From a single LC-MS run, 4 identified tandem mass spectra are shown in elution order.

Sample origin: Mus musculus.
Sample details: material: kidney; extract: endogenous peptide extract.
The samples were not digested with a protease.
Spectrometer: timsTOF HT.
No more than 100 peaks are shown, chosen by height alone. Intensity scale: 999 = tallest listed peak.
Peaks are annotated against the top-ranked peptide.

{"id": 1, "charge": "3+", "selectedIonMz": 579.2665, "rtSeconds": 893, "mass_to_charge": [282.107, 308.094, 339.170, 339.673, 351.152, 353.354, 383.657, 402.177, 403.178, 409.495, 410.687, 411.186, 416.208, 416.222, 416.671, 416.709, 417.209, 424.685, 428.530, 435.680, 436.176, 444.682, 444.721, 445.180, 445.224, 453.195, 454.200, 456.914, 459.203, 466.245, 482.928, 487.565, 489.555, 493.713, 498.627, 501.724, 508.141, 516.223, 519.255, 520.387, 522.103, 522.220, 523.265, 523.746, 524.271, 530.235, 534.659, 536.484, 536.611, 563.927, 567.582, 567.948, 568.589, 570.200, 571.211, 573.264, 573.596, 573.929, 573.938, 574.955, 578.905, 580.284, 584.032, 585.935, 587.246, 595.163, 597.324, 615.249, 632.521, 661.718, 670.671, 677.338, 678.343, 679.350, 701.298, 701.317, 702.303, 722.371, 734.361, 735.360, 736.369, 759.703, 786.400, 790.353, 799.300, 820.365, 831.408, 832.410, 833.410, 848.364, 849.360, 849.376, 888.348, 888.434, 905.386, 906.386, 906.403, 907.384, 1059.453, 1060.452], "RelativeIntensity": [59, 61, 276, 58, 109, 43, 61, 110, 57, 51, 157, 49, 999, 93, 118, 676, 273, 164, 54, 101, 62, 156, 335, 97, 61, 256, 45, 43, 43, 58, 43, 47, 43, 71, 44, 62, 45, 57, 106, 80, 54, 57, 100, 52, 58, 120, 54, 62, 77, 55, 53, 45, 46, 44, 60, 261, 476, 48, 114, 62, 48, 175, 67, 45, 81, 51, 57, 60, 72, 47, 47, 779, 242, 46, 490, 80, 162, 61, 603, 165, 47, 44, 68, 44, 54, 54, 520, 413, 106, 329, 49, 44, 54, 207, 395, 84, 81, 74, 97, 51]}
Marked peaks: 523.265 y4; 677.338 y6; 339.170 y6++; 734.361 y7; 831.408 y8; 416.208 y8++; 888.434 y9; 444.721 y9++; 530.235 b6; 587.246 b7; 701.298 b8; 351.152 b8++; 848.364 b9; 424.685 b9++; 905.386 b10; 453.195 b10++; 501.724 b11++; 1059.453 b12; 888.348 b10-NH3; 444.682 b10-NH3++; 820.365 a9; 573.264 parent-H2O+++; 573.596 parent-NH3+++; 339.673 y6++ isotope; 416.709 y8++ isotope; 417.209 y8++ 2nd isotope; 445.180 b10-NH3++ isotope; 445.224 y9++ isotope; 524.271 y4 isotope; 573.929 parent-NH3+++ isotope; 678.343 y6 isotope; 679.350 y6 2nd isotope; 702.303 b8 isotope; 735.360 y7 isotope; 736.369 y7 2nd isotope; 832.410 y8 isotope; 833.410 y8 2nd isotope; 849.360 b9 isotope; 906.386 b10 isotope; 907.384 b10 2nd isotope; 1060.452 b12 isotope
Likeliest peptide: DSRGGGGNFGPGPGSNFR
Match confidence: 0.90
Mods: none; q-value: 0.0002

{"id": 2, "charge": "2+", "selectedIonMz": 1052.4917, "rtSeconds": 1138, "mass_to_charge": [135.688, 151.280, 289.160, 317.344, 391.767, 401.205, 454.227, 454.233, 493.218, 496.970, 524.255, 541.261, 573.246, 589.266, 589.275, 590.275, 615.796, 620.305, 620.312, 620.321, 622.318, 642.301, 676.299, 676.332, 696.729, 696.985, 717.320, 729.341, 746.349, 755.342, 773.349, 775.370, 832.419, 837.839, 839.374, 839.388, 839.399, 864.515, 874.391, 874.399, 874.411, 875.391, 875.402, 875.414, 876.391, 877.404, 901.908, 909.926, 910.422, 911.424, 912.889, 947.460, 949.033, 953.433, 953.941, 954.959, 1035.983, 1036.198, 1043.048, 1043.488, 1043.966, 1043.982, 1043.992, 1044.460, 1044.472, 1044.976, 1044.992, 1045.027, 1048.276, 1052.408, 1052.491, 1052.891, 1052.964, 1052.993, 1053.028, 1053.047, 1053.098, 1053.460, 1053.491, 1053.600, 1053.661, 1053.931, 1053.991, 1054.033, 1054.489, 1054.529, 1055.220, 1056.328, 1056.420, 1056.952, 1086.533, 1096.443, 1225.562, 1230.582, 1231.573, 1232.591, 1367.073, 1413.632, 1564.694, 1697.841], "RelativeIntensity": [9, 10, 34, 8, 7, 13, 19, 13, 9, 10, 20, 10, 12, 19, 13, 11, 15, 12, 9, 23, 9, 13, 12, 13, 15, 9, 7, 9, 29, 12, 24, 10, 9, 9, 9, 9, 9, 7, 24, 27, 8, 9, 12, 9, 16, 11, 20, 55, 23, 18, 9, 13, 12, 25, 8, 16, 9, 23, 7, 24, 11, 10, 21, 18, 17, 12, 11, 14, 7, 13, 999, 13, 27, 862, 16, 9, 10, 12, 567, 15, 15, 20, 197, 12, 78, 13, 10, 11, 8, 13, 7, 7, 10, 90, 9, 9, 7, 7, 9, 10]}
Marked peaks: 289.160 y2; 620.312 y5; 1230.582 y12; 615.796 y12++; 909.926 y18++; 953.433 y19++; 454.227 b5; 541.261 b6; 642.301 b7; 773.349 b8; 874.399 b9; 717.320 y6-NH3; 755.342 b8-H2O; 1564.694 b17-NH3; 1043.488 parent-H2O++; 1043.966 parent-NH3++; 1052.491 parent++; 589.266 internal-PASTMT; 590.275 internal-PASTMT isotope; 875.402 b9 isotope; 910.422 y18++ isotope; 953.941 y19++ isotope; 1043.982 parent-H2O++ isotope; 1043.992 parent-H2O++ isotope; 1044.460 parent-NH3++ isotope; 1052.993 parent++ isotope
Likeliest peptide: TPSPASTMTPPSSGANPYARN
Match confidence: 0.90
Mods: none; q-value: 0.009

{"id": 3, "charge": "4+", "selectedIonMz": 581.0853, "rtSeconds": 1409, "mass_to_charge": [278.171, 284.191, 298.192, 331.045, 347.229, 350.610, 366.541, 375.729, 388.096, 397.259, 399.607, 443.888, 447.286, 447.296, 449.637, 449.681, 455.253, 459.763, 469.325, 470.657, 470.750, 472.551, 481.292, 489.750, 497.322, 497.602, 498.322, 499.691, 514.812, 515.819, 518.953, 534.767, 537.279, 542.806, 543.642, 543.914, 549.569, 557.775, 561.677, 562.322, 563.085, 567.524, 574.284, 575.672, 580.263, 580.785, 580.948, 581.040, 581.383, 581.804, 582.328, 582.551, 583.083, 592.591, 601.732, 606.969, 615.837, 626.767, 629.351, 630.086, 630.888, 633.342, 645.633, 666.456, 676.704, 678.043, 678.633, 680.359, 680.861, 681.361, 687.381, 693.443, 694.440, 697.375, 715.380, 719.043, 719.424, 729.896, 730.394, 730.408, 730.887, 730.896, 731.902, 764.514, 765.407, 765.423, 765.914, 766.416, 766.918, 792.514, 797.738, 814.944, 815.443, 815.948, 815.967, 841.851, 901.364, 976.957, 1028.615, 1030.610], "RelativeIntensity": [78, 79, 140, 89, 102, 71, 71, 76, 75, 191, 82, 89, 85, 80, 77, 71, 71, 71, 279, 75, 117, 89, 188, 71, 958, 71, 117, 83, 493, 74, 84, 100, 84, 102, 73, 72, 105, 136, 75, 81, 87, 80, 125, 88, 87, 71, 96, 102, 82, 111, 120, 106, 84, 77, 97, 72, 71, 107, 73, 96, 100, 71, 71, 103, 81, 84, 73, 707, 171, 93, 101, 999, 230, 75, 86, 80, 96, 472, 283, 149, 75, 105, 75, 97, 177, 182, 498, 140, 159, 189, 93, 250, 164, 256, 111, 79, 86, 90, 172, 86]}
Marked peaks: 447.296 y4; 562.322 y5; 1028.615 y9; 514.812 y9++; 615.837 y11++; 680.359 y12++; 729.896 y13++; 765.407 y14++; 814.944 y15++; 543.642 y15+++; 497.322 b5; 693.443 b7; 347.229 b7++; 792.514 b8; 687.381 b14-NH3++; 469.325 a5; 764.514 a8; 582.328 internal-PKQLD; 498.322 b5 isotope; 680.861 y12++ isotope; 681.361 y12++ 2nd isotope; 694.440 b7 isotope; 730.394 y13++ isotope; 730.896 y13++ 2nd isotope; 815.443 y15++ isotope; 815.948 y15++ 2nd isotope
Likeliest peptide: ARVGIPVVAVESDPKQLDTAKK
Match confidence: 0.90
Mods: none; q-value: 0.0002

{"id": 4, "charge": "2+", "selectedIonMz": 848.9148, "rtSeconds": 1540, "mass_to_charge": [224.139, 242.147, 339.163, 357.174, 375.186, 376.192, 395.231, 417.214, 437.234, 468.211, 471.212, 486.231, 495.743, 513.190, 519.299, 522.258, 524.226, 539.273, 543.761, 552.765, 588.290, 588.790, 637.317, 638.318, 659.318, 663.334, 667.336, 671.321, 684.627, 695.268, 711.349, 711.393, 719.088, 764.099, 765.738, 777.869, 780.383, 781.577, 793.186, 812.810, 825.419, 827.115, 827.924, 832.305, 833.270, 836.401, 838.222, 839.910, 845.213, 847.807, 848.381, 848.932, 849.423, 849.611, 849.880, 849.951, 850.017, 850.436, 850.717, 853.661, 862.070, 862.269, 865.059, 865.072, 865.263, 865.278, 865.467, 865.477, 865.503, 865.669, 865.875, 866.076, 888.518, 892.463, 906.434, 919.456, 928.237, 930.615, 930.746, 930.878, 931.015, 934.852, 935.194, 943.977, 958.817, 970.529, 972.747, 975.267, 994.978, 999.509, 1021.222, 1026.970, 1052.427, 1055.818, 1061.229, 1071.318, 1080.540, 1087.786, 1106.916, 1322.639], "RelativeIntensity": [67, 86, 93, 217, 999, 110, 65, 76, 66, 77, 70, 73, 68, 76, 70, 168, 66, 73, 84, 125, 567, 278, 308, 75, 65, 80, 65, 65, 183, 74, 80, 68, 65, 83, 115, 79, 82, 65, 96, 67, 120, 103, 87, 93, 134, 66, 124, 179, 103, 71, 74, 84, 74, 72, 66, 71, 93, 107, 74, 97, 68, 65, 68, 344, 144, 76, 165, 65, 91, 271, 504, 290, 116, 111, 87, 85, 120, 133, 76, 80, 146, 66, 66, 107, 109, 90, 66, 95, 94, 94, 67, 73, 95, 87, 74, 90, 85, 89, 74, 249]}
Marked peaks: 375.186 y4; 522.258 y5; 437.234 b4; 637.317 b6; 919.456 b9; 1322.639 b13; 357.174 y4-H2O; 839.910 parent-H2O++; 376.192 y4 isotope; 638.318 b6 isotope
Likeliest peptide: LPPEAEPQGANAFPATS
Match confidence: 0.90
Mods: none; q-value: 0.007